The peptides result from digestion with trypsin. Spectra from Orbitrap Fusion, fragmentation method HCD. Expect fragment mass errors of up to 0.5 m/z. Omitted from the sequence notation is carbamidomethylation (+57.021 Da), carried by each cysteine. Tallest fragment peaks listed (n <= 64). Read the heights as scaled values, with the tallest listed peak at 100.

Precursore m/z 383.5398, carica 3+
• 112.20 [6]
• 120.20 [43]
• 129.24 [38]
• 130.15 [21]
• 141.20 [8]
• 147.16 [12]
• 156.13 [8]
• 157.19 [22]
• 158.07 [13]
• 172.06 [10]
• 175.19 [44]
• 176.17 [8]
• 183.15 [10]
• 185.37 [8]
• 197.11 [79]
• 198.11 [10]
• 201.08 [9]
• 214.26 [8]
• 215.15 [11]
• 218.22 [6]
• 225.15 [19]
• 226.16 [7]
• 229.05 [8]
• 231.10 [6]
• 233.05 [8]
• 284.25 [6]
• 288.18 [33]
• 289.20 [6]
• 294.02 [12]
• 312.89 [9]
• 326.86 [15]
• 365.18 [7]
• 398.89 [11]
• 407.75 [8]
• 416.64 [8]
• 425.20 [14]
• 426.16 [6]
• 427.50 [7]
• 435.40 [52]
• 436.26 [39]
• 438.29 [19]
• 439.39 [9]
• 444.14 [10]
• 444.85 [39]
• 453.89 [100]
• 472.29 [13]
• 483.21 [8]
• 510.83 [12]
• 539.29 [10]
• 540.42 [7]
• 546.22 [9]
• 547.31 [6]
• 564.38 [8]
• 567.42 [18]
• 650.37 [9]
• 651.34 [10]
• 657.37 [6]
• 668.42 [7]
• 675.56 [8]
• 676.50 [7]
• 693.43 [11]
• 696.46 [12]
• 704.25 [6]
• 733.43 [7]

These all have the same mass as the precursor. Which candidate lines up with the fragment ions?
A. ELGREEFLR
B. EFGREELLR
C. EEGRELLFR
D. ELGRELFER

(A)
Series b and y, matched ions: 9 for A, 5 for B, 4 for C and 7 for D.

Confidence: 0.99
Peak assignments:
120.20  immonium F
157.19  y1-H2O
175.19  y1
215.15  a2
218.22  y3++
225.15  b2-H2O
288.18  y2
425.20  y6++
435.40  y3
438.29  b4-H2O
453.89  y7++
564.38  y4
693.43  y5